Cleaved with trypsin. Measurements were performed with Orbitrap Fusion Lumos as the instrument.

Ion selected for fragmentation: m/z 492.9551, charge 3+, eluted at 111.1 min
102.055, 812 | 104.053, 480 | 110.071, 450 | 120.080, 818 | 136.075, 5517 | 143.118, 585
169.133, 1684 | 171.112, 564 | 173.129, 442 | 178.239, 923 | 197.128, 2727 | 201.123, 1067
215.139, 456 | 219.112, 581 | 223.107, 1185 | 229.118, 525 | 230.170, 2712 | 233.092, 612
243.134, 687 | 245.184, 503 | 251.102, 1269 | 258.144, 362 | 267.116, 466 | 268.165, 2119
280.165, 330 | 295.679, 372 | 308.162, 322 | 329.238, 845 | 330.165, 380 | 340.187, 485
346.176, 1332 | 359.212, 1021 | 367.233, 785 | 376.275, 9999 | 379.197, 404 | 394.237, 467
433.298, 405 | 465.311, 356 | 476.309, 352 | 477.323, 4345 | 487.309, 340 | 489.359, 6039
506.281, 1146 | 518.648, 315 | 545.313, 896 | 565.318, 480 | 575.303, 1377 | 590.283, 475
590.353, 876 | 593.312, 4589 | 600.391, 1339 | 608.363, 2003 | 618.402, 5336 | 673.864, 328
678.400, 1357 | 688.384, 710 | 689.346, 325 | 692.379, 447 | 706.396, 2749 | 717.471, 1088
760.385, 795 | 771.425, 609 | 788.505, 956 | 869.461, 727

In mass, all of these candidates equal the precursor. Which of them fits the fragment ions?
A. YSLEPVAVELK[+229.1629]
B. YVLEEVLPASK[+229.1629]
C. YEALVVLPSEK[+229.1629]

A
b and y ion matches: 10 for A, 1 for B and 1 for C.

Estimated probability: 99%
What each peak is: 102.06 (immonium E), 136.08 (immonium Y), 143.12 (internal VA-CO), 169.13 (internal PV-CO), 171.11 (internal VA), 173.13 (internal SL-CO), 197.13 (internal PV), 201.12 (internal SL), 215.14 (internal LE-CO), 223.11 (a2), 229.12 (internal VE), 230.17 (cleaved tag), 233.09 (b2-H2O), 243.13 (internal LE), 245.18 (y2++), 251.10 (b2), 268.17 (internal PVA), 330.17 (internal SLE), 340.19 (internal LEP), 346.18 (b3-H2O), 367.23 (internal PVAV), 376.28 (y1), 489.36 (y2), 590.28 (b5), 600.39 (y3-H2O), 618.40 (y3), 689.35 (b6), 717.47 (y4), 760.39 (b7), 788.51 (y5)